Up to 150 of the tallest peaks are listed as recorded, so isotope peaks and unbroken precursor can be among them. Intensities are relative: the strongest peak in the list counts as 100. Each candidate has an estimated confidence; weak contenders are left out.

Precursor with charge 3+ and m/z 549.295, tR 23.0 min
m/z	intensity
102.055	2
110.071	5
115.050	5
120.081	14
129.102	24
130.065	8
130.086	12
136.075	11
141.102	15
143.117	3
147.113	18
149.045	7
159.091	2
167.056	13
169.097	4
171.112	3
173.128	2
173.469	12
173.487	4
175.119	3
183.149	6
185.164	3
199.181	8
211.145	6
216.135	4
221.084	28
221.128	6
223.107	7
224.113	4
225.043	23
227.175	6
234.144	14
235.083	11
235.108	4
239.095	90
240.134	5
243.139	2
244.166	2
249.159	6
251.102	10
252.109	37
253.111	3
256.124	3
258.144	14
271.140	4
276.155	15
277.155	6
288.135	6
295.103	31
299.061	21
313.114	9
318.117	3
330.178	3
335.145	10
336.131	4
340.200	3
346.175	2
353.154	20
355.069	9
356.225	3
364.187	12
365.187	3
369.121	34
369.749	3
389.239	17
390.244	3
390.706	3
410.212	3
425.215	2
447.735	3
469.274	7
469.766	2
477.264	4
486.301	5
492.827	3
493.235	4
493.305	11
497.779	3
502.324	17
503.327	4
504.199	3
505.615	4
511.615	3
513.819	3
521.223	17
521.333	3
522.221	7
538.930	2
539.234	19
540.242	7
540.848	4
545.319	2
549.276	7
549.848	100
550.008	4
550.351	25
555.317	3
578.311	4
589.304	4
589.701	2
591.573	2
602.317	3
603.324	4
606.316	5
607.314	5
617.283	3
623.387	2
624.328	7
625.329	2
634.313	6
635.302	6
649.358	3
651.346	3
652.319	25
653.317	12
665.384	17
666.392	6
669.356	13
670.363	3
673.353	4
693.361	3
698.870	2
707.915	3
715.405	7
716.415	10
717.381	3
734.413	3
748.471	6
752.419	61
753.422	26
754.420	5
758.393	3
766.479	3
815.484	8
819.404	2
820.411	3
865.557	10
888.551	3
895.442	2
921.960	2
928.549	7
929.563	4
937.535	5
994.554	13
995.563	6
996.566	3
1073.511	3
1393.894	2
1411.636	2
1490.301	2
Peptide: NHTWIK(+114.04)SYLLEK
Confidence: very high
Formula: C76H116N20O21 | Calculated monoisotopic mass: 1644.8624 Da | Bonds covered: 10 of 11 | Neutral mass: 1644.863 Da | Order taken from the database: N1-H2
Ions assigned: 102.055 = E immonium, 110.071 = H immonium, 129.102 = y1-H2O, 130.086 = y1-NH3, 136.075 = Y immonium, 147.113 = y1, 159.091 = W immonium, 235.083 = b2-NH3, 252.109 = b2, 253.111 = b2 isotope, 258.144 = y2-H2O, 276.155 = y2, 335.145 = b3-H2O, 336.131 = b3-NH3, 346.175 = internal SYL-H2O, 353.154 = b3, 364.187 = internal SYL, 365.187 = internal SYL isotope, 389.239 = y3, 390.244 = y3 isotope, 447.735 = b6(2+), 497.779 = y7(2+), 502.324 = y4, 503.327 = y4 isotope, 521.223 = b4-H2O, 539.234 = b4, 540.242 = b4 isotope, 545.319 = y8-H2O(2+), 624.328 = a5, 625.329 = a5 isotope, 634.313 = b5-H2O, 652.319 = b5, 653.317 = b5 isotope, 665.384 = y5, 666.392 = y5 isotope, 734.413 = y6-H2O, 752.419 = y6, 753.422 = y6 isotope, 754.420 = y6 2nd isotope, 994.554 = y7, 995.563 = y7 isotope, 996.566 = y7 2nd isotope

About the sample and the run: The sample is from Mus musculus. Tissue ground in liquid nitrogen, lysed in 8 M urea with protease inhibitors and sonicated; proteins digested and ubiquitinated peptides enriched for label-free quantitative ubiquitomics on an Orbitrap Fusion. Sample details: material: liver tissue; health: hepatocellular carcinoma. The proteins were cleaved with trypsin. Spectra were recorded on Orbitrap Fusion using HCD fragmentation.